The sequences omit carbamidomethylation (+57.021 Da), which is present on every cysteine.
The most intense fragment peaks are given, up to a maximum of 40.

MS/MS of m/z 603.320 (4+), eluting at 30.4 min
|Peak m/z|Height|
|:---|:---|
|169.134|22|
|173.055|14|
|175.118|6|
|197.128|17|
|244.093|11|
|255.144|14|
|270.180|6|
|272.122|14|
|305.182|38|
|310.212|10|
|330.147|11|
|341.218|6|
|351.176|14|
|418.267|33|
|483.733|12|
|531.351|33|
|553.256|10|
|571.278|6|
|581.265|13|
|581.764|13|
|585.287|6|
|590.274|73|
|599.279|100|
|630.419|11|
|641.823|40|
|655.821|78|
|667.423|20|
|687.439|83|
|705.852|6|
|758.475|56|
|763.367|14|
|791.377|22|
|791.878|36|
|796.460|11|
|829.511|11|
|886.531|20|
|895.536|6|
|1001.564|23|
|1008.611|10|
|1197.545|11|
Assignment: VNHVHHAGNSSGIVDGAAGVLIGTK
Probability correct: 99%
Competing matches: none found
Chemical formula: C103H168N34O33
Theoretical neutral mass: 2409.2513 Da
Bonds covered: 13 of 24
Protein match: 3-ketoacyl-CoA thiolase (CCNA_00075, A0A0H3C565)
Observed mass: 2409.251 Da
Residues whose order the peaks leave open: V1-H3, V4-N9, S10-G12, G23-K25
Fragment assignments:
173.055,internal DG
244.093,internal DGA
270.180,internal GIV
272.122,internal VDG
305.182,y3
341.218,internal AGVL
351.176,b3
418.267,y4
483.733,b9 2+
531.351,y5
590.274,b12-H2O 2+
599.279,b12 2+
630.419,y6
655.821,b13 2+
687.439,y7
758.475,y8
791.377,b16 2+
791.878,b16 2+ isotope
829.511,y9
886.531,y10
1001.564,y11
1197.545,b12

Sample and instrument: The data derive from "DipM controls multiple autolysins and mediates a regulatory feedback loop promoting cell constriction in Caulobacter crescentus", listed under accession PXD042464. The sample under study is from Caulobacter vibrioides. Sample details: strain: NA1000 derivative; material: cells; extract: anti-FLAG co-immunoprecipitation after formaldehyde crosslinking. The sample was digested using trypsin. MS/MS on Q Exactive Plus, fragmentation by HCD.